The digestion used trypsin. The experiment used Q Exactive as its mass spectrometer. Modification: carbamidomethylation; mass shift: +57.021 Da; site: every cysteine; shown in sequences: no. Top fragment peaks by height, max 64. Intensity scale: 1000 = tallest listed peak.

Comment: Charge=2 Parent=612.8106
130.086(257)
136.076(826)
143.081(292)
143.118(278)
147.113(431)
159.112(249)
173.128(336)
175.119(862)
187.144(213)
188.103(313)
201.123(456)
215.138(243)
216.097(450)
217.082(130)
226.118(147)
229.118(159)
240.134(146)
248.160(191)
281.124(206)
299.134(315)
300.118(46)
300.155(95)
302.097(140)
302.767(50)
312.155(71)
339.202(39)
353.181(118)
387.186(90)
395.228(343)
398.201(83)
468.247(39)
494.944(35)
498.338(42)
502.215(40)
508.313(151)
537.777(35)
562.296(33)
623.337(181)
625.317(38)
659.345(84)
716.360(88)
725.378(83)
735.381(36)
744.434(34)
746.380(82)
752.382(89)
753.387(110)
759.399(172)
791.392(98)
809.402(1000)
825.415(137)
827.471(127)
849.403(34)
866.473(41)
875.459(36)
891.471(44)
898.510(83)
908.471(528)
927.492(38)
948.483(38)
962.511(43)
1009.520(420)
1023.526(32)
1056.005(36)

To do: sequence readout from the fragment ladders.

The neutral mass of the precursor (m/z 612.8106, 2+) is 1223.607 Da.

Take water plus a proton (19.018) as the start and read the y series from the C-terminus:
y1 147.113: +128.095 = K
y2 248.160: +101.047 = T
y3 395.228: +147.068 = F
y4 508.313: +113.085 = L/I
y5 623.337: +115.024 = D
y6 752.382: +129.045 = E
y7 809.402: +57.020 = G
y8 908.471: +99.069 = V
y9 1009.520: +101.049 = T
Delta mass, final y ion to intact peptide (MH+): 215.09 = a gap that may be N + T, or Q + S (this step gives no order)

From these steps alone: [215.09 Da]TVGEDLFTK. Leu and Ile weigh the same, so both are written L.

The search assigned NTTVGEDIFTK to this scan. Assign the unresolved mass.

NT weighs 215.091, for the gap of 215.09.
The peptide's calculated mass is 1223.603 Da.

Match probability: 0.99
Interpreted peaks:
- 130.086: y1-NH3
- 147.113: y1
- 173.128: int. TV-CO
- 188.103: a2
- 201.123: int. TV
- 216.097: b2
- 229.118: int. DI
- 248.160: y2
- 299.134: b3-H2O
- 300.118: b3-NH3
- 302.097: int. GED
- 387.186: int. TVGE
- 395.228: y3
- 398.201: b4-H2O
- 508.313: y4
- 623.337: y5
- 752.382: y6
- 791.392: y7-H2O
- 809.402: y7
- 908.471: y8
- 1009.520: y9